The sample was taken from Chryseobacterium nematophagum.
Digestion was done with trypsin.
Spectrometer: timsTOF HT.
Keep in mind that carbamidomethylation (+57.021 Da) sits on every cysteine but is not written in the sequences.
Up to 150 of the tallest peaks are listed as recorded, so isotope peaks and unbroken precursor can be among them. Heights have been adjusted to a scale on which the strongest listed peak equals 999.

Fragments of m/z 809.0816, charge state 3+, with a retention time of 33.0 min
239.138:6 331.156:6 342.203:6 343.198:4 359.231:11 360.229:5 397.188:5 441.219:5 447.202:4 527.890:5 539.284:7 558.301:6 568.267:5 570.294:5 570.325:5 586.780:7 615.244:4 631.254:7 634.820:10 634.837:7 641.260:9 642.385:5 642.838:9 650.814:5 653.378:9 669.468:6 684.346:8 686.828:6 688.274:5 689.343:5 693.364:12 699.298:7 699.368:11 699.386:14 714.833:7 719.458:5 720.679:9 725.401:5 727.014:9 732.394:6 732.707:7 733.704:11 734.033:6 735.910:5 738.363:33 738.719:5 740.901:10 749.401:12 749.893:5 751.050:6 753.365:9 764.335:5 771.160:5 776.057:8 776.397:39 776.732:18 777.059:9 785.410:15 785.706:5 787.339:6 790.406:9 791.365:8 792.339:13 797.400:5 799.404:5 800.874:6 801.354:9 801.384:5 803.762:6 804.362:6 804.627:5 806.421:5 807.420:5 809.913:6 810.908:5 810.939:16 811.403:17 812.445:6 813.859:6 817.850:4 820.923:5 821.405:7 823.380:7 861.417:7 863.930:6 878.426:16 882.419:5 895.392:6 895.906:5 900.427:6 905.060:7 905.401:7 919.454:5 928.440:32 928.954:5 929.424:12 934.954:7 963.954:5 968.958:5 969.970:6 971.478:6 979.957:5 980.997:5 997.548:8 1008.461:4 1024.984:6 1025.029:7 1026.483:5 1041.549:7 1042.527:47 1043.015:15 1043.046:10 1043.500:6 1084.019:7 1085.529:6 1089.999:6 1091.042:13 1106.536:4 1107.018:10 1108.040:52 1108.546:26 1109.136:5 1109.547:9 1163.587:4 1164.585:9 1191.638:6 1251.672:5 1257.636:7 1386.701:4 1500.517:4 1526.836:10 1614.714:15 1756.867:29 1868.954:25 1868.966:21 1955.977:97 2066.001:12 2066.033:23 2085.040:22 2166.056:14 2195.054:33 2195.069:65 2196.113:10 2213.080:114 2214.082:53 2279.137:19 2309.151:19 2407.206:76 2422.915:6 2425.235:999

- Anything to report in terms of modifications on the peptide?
  The answer is no.

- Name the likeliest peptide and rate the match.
  VIEQSIDDKNNKINDEYFIK
Reliability: near certain

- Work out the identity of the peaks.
  y_4 (570.325), y_5 (699.368), y_7 (928.440), y_8 (1041.549), y_13^2+ (820.923), y_14^2+ (878.426), y_15 (1868.954), y_16 (1955.977), y_17^2+ (1042.527), y_18 (2213.080), y_18^2+ (1107.018), y_18^3+ (738.363), y_19^2+ (1163.587), y_19^3+ (776.057), b_3 (342.203), b_7 (785.410), b_8 (900.427), b_13^2+ (749.401), b_14^2+ (806.421), b_15^2+ (863.930), b_18 (2166.056), b_19 (2279.137), y_16-NH3^2+ (969.970), y_17-H2O (2066.033), y_18-H2O (2195.069), y_19-NH3 (2309.151), b_5-H2O (539.284), b_8-H2O (882.419), b_12-NH3^2+ (684.346), b_13-NH3^2+ (740.901), b_16-H2O^2+ (919.454), precursor (2425.235), y_18 isotope (2214.082)